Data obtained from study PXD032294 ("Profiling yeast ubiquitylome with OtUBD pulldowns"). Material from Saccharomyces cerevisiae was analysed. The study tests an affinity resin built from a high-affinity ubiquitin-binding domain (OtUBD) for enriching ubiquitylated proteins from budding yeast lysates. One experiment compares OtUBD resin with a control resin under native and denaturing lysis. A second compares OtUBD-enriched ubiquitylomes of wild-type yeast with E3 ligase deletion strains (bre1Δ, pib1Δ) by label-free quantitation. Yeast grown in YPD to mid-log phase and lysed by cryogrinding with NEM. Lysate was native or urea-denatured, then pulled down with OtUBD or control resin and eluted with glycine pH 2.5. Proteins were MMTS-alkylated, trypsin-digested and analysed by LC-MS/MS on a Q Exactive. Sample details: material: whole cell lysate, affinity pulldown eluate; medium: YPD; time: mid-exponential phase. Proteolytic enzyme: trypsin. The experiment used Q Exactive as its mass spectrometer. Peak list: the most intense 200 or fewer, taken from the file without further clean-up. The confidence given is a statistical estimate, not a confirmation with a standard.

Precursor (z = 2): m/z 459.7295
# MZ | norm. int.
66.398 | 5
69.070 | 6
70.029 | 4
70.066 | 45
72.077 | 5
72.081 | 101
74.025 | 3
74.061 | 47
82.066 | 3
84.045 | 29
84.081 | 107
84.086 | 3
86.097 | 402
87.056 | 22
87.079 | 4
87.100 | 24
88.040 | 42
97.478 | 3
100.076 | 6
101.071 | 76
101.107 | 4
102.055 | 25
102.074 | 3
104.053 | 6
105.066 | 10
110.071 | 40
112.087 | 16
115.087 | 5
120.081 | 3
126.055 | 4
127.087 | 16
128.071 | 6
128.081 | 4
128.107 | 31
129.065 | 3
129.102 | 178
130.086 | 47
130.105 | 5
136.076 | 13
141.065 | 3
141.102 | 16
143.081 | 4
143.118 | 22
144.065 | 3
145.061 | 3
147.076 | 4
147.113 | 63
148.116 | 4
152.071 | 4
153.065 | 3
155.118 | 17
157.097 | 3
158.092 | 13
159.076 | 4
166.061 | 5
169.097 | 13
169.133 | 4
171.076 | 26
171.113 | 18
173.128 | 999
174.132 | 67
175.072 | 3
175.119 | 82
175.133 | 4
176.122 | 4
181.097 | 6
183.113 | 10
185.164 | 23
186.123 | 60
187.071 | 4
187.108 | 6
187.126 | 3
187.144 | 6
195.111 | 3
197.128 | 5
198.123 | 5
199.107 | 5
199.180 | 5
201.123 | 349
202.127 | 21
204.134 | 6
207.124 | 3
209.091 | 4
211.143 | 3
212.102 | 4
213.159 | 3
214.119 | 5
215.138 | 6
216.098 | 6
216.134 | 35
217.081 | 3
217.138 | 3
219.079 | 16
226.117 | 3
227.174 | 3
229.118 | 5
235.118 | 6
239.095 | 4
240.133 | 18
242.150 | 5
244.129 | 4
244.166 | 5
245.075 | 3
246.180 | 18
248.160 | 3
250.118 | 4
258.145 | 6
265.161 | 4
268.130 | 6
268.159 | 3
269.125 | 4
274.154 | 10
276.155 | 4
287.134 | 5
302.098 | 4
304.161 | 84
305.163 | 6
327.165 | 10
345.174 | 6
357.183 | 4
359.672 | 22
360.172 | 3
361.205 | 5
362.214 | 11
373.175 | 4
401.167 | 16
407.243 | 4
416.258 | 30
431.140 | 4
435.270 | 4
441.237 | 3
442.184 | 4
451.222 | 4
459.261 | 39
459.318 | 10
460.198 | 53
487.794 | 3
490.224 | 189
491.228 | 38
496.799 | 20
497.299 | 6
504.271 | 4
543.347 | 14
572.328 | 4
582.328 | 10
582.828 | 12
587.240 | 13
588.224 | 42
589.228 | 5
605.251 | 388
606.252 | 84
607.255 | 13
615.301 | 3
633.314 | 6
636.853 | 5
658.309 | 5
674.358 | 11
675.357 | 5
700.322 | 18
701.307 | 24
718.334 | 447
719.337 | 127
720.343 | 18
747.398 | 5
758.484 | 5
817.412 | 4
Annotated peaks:
| m/z | ion |
|---|---|
| 175.119 | y(1) +R |
| 304.161 | y(2) +E |
| 490.224 | y(4) +GE |
| 605.251 | y(5) +N(deam) |
| 718.334 | y(6) +I |
| 359.672 | y(6)++ |
| 201.123 | b(2) +TV |
| 615.301 | b(6) |
| 158.092 | y(1)-NH3 |
| 287.134 | y(2)-NH3 |
| 587.240 | y(5)-H2O |
| 588.224 | y(5)-NH3 |
| 700.322 | y(6)-H2O |
| 701.307 | y(6)-NH3 |
| 183.113 | b(2)-H2O |
| 74.061 | a(1) |
| 173.128 | a(2) |
| 159.076 | int. GE-CO |
| 185.164 | int. VI-CO |
| 187.071 | int. GE |
| 213.159 | int. VI |
| 229.118 | int. IN(deam) |
| 302.098 | int. N(deam)GE |
| 431.140 | int. N(deam)GEE |
| 72.081 | immonium V |
| 84.045 | immonium E-H2O |
| 86.097 | immonium L/I |
| 102.055 | immonium E |
| 112.087 | immonium R-NH3 |
| 87.100 | immonium L/I 13C |
| 174.132 | a(2) 13C |
| 175.133 | a(2) 13C2 |
| 176.122 | y(1) 13C |
| 202.127 | b(2) 13C |
| 305.163 | y(2) 13C |
| 360.172 | y(6)++ 13C |
| 491.228 | y(4) 13C |
| 589.228 | y(5)-NH3 13C |
| 606.252 | y(5) 13C |
| 607.255 | y(5) 13C2 |
| 719.337 | y(6) 13C |
| 720.343 | y(6) 13C2 |
Best match: TVIN(deam)GEER
Reliability: 99%
PTMs: deamidation on N4; Chemical formula: C37H63N11O16; From protein: Acetyl-CoA carboxylase (ACC1, Q00955); Residues: 1680-1687; Species: Saccharomyces cerevisiae; Precursor neutral mass: 917.444 Da